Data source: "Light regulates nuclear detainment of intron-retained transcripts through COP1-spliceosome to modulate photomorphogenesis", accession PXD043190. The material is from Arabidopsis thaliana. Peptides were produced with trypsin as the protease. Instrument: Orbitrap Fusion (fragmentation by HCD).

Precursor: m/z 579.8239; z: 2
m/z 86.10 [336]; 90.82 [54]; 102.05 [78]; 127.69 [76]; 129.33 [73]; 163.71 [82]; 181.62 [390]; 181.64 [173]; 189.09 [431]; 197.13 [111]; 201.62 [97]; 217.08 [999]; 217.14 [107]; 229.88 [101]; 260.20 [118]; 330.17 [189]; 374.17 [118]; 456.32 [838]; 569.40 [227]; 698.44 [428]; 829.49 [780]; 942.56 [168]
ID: SEIMEIPVLK
Certainty: 0.99
Alternative assignments: none close
Cleavages seen: 6 of 9
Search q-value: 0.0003
Organism: Arabidopsis thaliana
Neutral mass: 1157.633 Da
Termini: one end was not made by the enzyme
Peak annotations: 86.10 is Imm-L/I | 102.05 is Imm-E | 189.09 is a2 | 197.13 is int(PV) | 217.08 is b2 | 260.20 is y2 | 330.17 is b3 | 374.17 is int(EIM) | 456.32 is y4 | 569.40 is y5 | 698.44 is y6 | 829.49 is y7 | 942.56 is y8